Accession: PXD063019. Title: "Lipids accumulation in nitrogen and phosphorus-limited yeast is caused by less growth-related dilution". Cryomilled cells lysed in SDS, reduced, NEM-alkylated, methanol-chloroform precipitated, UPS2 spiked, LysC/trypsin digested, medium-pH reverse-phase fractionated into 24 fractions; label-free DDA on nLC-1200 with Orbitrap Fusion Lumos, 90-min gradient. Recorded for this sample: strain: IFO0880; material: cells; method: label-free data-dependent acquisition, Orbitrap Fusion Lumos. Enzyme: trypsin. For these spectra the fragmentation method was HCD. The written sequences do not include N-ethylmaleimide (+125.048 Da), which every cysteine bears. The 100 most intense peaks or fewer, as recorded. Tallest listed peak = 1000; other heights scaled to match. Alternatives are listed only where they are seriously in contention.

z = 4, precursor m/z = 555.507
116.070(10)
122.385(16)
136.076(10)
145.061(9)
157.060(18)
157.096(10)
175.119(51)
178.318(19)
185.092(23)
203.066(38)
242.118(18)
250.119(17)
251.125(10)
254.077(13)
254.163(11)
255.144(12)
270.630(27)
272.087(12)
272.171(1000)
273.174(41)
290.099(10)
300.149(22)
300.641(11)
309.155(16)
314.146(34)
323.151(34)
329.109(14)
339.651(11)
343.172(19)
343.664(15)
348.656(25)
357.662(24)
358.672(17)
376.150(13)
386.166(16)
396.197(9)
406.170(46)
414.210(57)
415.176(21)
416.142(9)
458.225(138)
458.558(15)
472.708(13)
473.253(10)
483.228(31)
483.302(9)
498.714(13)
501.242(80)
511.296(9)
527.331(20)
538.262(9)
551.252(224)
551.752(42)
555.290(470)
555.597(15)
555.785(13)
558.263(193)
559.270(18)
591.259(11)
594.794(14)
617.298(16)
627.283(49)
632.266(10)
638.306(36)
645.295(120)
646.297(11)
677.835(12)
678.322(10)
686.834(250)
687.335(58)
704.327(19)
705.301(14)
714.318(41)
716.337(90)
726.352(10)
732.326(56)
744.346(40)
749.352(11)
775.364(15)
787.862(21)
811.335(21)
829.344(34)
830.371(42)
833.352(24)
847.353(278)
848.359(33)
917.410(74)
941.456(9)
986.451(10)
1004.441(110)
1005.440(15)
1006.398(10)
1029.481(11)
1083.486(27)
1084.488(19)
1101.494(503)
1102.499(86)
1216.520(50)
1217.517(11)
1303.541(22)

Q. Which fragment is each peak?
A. 175.119 (y1) | 272.171 (y2) | 594.794 (y10^2) | 638.306 (y11^2) | 686.834 (y12^2) | 458.225 (y12^3) | 744.346 (y13^2) | 787.862 (y14^2) | 343.172 (b3) | 414.210 (b4) | 501.242 (b5) | 558.263 (b6) | 645.295 (b7) | 323.151 (b7^2) | 732.326 (b8) | 847.353 (b9) | 472.708 (b10^2) | 254.163 (y2-H2O) | 255.144 (y2-NH3) | 677.835 (y12-H2O^2) | 678.322 (y12-NH3^2) | 396.197 (b4-H2O) | 483.228 (b5-H2O) | 242.118 (b5-H2O^2) | 270.630 (b6-H2O^2) | 627.283 (b7-H2O) | 314.146 (b7-H2O^2) | 714.318 (b8-H2O) | 357.662 (b8-H2O^2) | 829.344 (b9-H2O) | 415.176 (b9-H2O^2) | 617.298 (a7) | 704.327 (a8) | 551.252 (prec-NH3^4) | 145.061 (int. SG) | 157.096 (int. PS-CO) | 185.092 (int. PS) | 203.066 (int. SD) | 272.087 (int. SSD-H2O) | 290.099 (int. SSD) | 376.150 (int. PYD) | 386.166 (int. PSSN) | 716.337 (int. PSRPYD) | 136.076 (imm. Y) | 273.174 (y2 13C) | 458.558 (y12^3 13C) | 559.270 (b6 13C) | 646.297 (b7 13C) | 687.335 (y12^2 13C) | 848.359 (b9 13C)

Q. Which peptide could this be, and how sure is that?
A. RGEASGSSDPSSNPSRPYDPR (0.99)

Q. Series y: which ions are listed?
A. y1, y2, y10, y11, y12, y13 and y14.

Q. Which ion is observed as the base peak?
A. The annotation at m/z 272.171 is y2, which stands for the last 2 residues (PR), charge 1+.

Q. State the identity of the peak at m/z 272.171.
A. It is y2 at m/z 272.171: the last 2 residues (PR), charge 1+.

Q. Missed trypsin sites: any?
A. No cut occurred after R1, so the count is 1.